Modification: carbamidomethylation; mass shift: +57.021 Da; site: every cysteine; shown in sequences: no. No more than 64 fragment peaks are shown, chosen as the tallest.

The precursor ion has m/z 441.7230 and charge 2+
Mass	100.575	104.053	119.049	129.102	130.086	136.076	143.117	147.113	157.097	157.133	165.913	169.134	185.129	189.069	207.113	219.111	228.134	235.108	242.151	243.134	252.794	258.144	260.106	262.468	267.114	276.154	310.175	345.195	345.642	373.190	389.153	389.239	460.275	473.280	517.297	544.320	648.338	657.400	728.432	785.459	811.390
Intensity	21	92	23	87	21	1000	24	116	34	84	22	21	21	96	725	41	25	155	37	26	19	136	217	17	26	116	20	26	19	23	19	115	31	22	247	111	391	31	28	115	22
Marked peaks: y1 +K = 147.11, y2 +E = 276.15, y3 +L = 389.24, y4 +A = 460.28, y5 +G = 517.30, y6 +M = 648.34, b2 +AY = 235.11, y1-H2O = 129.10, y1-NH3 = 130.09, y2-H2O = 258.14, a2 = 207.11, int AL-CO = 157.13, int AL = 185.13, int MG = 189.07, int GAL = 242.15, int LE = 243.13, int MGA = 260.11, int MGAL = 373.19, immonium M = 104.05, immonium Y = 136.08
Best hit: AYMGALEK - confident
Modifications: none; Molecular formula: C39H63N9O12S; Calculated mass: 881.4317 Da; Precursor error: -0.3 ppm; Backbone bonds with an ion: 6 of 7; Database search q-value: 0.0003; Neutral mass: 881.431 Da; Stretches of unproven order: A1-Y2

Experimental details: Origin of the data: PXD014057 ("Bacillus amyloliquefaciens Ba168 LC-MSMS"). Biological source: Bacillus amyloliquefaciens. Experimental condition: strain: Ba168 (CGMCC 6462); material: culture supernatant proteins; medium: inorganic nitrogen medium (glucose, ammonium sulfate); time: 72 h; extract: ammonium sulfate precipitate, tryptic digest. Protease used: trypsin. Note that the instrument was Q Exactive.